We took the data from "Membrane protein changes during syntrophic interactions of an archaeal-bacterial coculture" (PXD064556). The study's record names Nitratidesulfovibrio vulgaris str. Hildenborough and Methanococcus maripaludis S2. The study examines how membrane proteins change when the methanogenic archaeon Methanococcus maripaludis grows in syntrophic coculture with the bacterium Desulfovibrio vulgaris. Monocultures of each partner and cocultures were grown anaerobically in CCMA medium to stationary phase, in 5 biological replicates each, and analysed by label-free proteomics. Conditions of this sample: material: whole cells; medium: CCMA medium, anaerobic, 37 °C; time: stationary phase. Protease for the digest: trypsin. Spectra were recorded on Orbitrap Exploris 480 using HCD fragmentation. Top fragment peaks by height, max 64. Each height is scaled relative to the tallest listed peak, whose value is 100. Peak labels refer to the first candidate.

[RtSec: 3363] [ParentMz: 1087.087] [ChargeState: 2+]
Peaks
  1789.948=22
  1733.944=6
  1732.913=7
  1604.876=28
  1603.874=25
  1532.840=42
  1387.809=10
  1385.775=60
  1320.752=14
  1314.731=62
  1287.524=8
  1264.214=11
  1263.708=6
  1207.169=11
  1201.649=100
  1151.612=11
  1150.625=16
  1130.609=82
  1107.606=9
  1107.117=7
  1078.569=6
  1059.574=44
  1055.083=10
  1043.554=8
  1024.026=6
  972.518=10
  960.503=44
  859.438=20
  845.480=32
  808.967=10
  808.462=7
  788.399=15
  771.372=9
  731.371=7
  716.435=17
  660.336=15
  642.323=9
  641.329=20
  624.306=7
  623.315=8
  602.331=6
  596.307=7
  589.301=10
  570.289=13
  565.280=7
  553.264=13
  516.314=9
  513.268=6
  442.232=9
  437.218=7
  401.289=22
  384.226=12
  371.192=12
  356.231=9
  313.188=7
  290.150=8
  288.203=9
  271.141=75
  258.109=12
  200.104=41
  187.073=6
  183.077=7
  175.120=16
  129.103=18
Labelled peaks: 175.120: y1 +R, 288.203: y2 +L, 401.289: y3 +I, 516.314: y4 +D, 716.435: y6 +SL, 845.480: y7 +E, 960.503: y8 +D, 1059.574: y9 +V, 1130.609: y10 +A, 1201.649: y11 +A, 1314.731: y12 +L, 1385.775: y13 +A, 1532.840: y14 +F, 1603.874: y15 +A, 1732.913: y16 +E, 1789.948: y17 +G, 200.104: b2 +AQ, 271.141: b3 +A, 384.226: b4 +L, 570.289: b6 +GE, 641.329: b7 +A, 788.399: b8 +F, 859.438: b9 +A, 972.518: b10 +L, 1043.554: b11 +A, 183.077: b2-NH3, 553.264: b6-NH3, 623.315: b7-H2O, 624.306: b7-NH3, 771.372: b8-NH3, 356.231: a4, 1078.569: precursor-NH3++, 187.073: internal-GE, 258.109: internal-GEA, 290.150: internal-AFA, 313.188: internal-QAL, 371.192: internal-ALGE, 1604.876: y15 iso1
ID: AQALGEAFALAAVDESLDILR
Posterior probability: 0.99
Close rivals: -
Explained intensity: 80%
Backbone bonds with an ion: 18 of 20
Protein match: Lipoprotein, putative (DVU_1366, Q72CB7)
Residues: 47-67